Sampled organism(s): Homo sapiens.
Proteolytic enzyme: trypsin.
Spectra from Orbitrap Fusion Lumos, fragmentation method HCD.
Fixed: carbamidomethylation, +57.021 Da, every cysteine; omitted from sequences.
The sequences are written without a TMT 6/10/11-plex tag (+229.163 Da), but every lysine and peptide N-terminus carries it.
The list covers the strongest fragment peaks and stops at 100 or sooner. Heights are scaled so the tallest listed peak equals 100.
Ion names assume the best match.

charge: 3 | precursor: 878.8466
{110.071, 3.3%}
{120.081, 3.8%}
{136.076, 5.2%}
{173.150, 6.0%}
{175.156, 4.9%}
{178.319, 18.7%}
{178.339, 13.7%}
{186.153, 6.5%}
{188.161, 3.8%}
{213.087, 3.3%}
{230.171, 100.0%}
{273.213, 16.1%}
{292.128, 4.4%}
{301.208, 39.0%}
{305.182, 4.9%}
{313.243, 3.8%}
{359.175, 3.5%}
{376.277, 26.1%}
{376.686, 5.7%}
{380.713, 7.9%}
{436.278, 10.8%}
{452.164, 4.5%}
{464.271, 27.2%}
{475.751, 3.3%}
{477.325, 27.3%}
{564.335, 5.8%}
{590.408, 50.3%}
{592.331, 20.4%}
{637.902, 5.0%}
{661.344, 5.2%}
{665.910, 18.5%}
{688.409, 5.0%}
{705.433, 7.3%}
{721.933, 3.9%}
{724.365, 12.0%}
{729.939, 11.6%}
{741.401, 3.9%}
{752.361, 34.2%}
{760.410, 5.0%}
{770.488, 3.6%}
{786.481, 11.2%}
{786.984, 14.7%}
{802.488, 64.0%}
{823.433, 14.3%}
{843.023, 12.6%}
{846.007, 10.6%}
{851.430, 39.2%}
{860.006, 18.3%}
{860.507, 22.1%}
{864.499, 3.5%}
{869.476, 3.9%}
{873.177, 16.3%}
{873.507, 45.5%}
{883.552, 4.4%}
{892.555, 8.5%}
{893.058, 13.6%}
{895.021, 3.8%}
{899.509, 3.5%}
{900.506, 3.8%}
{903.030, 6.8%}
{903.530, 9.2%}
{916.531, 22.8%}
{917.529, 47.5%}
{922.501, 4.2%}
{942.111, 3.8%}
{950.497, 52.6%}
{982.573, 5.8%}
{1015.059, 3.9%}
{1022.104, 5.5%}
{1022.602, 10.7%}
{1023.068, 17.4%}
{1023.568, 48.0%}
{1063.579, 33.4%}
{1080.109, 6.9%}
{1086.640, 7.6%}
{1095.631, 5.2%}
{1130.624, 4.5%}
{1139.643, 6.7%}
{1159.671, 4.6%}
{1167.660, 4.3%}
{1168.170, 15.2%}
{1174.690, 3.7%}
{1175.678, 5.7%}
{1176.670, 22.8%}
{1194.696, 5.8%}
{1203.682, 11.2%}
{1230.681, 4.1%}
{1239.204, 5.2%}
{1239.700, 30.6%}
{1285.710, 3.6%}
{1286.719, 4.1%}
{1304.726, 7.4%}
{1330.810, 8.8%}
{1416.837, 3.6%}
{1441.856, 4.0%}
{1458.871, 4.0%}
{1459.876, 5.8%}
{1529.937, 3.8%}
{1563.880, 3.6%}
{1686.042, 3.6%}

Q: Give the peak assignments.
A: y1 376.277 | y2 477.325 | y3 590.408 | y4 705.433 | y5 802.488 | y6 916.531 | y8 1330.810 | y8^2+ 665.910 | y9 1458.871 | y9^2+ 729.939 | y10^2+ 786.481 | y11^2+ 843.023 | y12^2+ 892.555 | y14^2+ 1022.104 | y16^2+ 1167.660 | b1 301.208 | b2 464.271 | b3 592.331 | b4 752.361 | b5 851.430 | b6 950.497 | b7 1063.579 | b8 1176.670 | b9 1304.726 | b11^2+ 860.006 | b14^2+ 1023.068 | y4-NH3 688.409 | y6-NH3 899.509 | y9-NH3 1441.856 | y12-H2O^2+ 883.552 | b9-H2O 1286.719 | a1 273.213 | a2 436.278 | a3 564.335 | a4 724.365 | a5 823.433 | a6 922.501 | precursor-NH3^3+ 873.177 | PD internal 213.087 | YQ internal 292.128 | CVV internal 359.175 | imm. Y 136.076 | whole tag 230.171 | y10^2+ iso1 786.984 | b11^2+ iso1 860.507 | precursor-NH3^3+ iso1 873.507 | y12^2+ iso1 893.058 | y6-NH3 iso1 900.506 | y14^2+ iso1 1022.602 | y9 iso1 1459.876

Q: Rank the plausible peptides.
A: {"AYQCVVLLQGKNPDITK": "99%"}

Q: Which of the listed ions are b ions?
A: b1, b2, b3, b4, b5, b6, b7, b8, b9, b11 and b14.

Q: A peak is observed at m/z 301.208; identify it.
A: The ion at m/z 301.208 is b1, corresponding to the first residue (A), charge 1+.

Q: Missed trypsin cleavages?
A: 1 altogether: after K11.

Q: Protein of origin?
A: Arginine--tRNA ligase, cytoplasmic (RARS1, P54136), residues 290 to 306.